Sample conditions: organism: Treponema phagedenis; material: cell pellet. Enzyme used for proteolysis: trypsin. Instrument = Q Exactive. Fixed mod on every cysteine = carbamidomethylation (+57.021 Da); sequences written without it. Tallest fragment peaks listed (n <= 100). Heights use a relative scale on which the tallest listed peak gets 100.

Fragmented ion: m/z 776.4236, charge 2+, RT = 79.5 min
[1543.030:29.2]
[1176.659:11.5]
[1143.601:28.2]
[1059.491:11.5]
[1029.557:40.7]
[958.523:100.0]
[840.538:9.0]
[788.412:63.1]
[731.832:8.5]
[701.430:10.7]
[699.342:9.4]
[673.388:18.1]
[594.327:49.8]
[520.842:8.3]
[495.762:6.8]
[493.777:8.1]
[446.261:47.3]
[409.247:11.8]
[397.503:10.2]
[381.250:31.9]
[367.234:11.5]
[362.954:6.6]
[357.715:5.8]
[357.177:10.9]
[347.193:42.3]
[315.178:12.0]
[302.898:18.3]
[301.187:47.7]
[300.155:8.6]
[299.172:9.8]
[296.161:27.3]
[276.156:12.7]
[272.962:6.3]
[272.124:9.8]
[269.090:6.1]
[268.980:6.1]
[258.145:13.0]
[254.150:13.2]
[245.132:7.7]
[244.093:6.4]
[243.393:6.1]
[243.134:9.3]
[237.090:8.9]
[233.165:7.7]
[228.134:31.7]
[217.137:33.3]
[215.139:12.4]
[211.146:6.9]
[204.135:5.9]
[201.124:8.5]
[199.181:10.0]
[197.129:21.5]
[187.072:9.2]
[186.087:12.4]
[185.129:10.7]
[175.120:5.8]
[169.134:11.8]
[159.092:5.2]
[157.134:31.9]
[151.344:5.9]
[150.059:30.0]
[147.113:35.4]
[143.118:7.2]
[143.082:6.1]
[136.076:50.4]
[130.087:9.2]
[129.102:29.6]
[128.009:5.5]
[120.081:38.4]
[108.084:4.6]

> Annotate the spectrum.
147.113 [y1], 276.156 [y2], 347.193 [y3], 446.261 [y4], 673.388 [y7], 788.412 [y8], 958.523 [y10], 1029.557 [y11], 1143.601 [y12], 296.161 [b3], 409.247 [b4], 594.327 [b6], 129.102 [y1-H2O], 130.087 [y1-NH3], 258.145 [y2-H2O], 197.129 [a2], 381.250 [a4], 157.134 [int IA-CO], 185.129 [int IA], 186.087 [int NA], 228.134 [int IN], 244.093 [int DGA], 299.172 [int AIN], 300.155 [int VAE], 357.177 [int AGLD]

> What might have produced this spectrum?
(pyro)-QIAINAGLDGAVVAEK
Probability: 0.99

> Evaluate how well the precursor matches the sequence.
The theoretical m/z is 776.4225, which gives an error of +1.4 ppm.

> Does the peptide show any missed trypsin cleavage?
None present.

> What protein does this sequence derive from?
Chaperonin GroEL (groL, A0A0B7GQ81, Treponema phagedenis), residues 454 to 469.

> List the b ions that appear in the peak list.
b3, b4 and b6.